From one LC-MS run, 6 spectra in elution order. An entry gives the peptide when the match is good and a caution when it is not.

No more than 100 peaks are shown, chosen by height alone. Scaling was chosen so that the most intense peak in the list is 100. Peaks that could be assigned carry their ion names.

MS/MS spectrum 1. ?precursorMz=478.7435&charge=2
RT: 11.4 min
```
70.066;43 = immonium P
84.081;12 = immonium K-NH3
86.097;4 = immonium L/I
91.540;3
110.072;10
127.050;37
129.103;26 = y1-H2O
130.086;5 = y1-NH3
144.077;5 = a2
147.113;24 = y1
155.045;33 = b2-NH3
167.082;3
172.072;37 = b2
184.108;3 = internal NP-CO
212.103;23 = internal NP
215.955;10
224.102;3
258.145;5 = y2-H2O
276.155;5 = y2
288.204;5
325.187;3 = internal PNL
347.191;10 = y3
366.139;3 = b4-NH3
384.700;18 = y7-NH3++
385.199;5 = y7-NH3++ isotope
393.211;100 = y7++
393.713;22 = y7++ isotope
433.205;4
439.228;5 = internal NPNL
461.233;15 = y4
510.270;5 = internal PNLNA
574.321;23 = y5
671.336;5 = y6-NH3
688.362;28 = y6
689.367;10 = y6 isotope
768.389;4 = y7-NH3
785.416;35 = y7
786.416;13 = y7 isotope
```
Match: GNPNLNAEK (99%)
Chemical formula: C39H65N13O15; Intensity explained: 88%; Bonds covered: 7 of 8; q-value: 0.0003; Order not shown by the fragments: G1-N2

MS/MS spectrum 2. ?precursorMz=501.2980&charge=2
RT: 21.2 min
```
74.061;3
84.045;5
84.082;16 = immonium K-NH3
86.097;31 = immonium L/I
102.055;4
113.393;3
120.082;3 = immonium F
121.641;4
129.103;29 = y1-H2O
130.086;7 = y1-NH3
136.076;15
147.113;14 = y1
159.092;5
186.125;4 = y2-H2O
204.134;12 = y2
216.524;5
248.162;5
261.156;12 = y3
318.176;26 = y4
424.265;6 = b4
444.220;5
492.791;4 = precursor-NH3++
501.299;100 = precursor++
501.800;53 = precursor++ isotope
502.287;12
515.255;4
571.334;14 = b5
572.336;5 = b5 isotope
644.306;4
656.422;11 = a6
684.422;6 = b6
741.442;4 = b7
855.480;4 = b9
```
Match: RAPVFIGGGK (99%)
Chemical formula: C46H76N14O11; Intensity explained: 83%; Bonds covered: 6 of 9; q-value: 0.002; Order not shown by the fragments: R1-V4

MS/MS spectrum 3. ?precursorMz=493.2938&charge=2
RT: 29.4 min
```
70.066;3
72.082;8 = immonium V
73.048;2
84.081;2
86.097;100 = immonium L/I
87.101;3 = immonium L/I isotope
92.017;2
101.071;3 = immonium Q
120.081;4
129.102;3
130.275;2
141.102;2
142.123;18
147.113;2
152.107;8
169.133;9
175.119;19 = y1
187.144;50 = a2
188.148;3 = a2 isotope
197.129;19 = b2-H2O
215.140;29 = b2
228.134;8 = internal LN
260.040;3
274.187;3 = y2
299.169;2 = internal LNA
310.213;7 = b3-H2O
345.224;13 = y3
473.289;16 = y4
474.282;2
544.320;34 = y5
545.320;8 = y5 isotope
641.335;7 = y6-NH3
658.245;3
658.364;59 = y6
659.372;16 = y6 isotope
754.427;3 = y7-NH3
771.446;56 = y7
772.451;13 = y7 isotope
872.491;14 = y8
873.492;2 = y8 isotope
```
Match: LTLNAQAVR (99%)
Chemical formula: C42H76N14O13; Intensity explained: 88%; Bonds covered: 8 of 8; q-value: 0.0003; Order not shown by the fragments: none

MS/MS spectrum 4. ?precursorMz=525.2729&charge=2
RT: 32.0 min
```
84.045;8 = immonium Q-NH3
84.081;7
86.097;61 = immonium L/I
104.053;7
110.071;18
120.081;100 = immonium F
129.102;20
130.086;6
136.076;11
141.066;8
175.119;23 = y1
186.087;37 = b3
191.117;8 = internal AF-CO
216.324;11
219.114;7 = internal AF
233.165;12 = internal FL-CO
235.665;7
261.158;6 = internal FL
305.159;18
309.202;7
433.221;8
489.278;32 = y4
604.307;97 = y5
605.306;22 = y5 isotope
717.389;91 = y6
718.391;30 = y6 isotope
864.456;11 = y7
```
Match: GGAFLDQSVR (99%)
Chemical formula: C45H72N14O15; Intensity explained: 81%; Bonds covered: 5 of 9; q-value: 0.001; Order not shown by the fragments: G1-A3, Q7-V9

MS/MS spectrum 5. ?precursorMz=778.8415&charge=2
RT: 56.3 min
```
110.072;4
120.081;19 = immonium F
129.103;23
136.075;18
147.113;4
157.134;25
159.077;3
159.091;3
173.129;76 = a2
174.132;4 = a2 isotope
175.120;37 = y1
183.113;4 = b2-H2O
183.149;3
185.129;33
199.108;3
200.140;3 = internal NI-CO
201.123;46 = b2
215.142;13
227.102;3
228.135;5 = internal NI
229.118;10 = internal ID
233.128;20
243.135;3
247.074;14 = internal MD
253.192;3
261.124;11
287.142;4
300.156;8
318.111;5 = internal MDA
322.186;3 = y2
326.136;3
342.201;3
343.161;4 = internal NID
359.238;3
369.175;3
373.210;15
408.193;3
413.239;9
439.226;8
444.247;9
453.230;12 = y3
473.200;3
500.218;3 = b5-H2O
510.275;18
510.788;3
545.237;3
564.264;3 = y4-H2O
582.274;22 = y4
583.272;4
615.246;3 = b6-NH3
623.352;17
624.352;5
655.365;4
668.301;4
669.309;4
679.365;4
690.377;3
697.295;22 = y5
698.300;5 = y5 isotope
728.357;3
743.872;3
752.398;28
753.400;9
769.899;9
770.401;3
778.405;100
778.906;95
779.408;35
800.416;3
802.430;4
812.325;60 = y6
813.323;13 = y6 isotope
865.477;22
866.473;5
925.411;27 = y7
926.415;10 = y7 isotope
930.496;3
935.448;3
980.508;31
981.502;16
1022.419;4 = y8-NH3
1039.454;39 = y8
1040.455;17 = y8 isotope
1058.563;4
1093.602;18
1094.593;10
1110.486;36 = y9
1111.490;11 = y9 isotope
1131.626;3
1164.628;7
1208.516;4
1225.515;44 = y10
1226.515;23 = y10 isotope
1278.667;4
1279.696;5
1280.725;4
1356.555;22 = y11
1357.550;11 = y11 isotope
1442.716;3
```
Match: SLMDANIDDEMFR (99%)
Chemical formula: C64H101N17O24S2; Intensity explained: 45%; Bonds covered: 11 of 12; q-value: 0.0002; Order not shown by the fragments: S1-L2

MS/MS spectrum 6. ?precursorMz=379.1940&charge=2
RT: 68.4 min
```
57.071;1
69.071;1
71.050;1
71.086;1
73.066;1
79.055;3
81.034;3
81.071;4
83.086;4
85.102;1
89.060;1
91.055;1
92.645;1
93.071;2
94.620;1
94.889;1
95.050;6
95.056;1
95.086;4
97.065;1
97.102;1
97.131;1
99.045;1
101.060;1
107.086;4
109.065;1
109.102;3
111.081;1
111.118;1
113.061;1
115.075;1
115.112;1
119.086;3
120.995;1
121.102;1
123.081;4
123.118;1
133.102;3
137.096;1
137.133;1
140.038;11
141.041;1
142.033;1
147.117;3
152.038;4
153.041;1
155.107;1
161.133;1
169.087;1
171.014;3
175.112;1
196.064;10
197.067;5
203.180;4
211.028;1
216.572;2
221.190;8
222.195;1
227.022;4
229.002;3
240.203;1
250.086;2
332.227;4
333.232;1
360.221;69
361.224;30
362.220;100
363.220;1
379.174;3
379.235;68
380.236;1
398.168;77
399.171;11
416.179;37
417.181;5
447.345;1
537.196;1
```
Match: unidentified

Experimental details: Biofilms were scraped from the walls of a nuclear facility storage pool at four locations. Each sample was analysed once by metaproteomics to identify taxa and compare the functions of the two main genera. The sample: organism: biofilm bacterial community (Sphingomonas, Caulobacter, Acidovorax); material: biofilm scraped from pool wall; setting: storage pool for radioactive materials in a nuclear facility. The digestion used trypsin. Instrument for these spectra: Q Exactive HF.